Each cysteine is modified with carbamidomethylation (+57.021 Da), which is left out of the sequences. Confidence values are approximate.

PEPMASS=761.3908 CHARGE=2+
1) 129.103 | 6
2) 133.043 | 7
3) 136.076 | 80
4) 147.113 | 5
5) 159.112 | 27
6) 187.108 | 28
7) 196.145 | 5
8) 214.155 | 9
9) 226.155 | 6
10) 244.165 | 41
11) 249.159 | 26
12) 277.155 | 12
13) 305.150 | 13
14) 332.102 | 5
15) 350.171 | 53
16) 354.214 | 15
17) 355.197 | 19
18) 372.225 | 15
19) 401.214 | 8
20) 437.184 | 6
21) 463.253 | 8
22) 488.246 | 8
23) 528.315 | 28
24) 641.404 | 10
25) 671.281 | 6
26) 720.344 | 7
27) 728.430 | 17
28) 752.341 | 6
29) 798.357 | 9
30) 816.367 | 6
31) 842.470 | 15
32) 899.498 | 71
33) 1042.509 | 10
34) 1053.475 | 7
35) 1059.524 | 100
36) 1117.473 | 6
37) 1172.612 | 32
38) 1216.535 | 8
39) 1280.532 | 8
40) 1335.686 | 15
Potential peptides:
* SVYLCGNSLGVQPK 99%
Molecular formula: C66H108N18O21S
Mass error: +0.9 ppm
Bonds covered: 11 of 13
Protein match: Kynureninase (BNA5, A0A8S8ZVG0)
Protein positions: 82-95
Measured neutral mass: 1520.767 Da
Order taken from the database: S1-V2, G10-V11
Peak annotations:
y10	1059.524
imm(Y)	136.076
y9	899.498
b3	350.171
y2	244.165
y11	1172.612
y5	528.315
b2	187.108
a2	159.112
internal YL-28	249.159
y3-17	355.197
y7	728.430
y3-18	354.214
y3	372.225
y8	842.470
internal YL	277.155
y6	641.404
y10-17	1042.509
b4	463.253
imm(C(cam))	133.043
y1-18	129.103
internal YLC	437.184
y2-18	226.155
internal CGN	332.102
y1	147.113

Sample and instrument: The material is from Sordaria macrospora. The sample: strain: R19027 (wild type); genotype: wild type; genome: PRJNA391581; material: mycelium; time: 7 days; medium: BMM liquid medium; method: trypsin digestion, pH 8. The protein sample was treated with trypsin for digestion.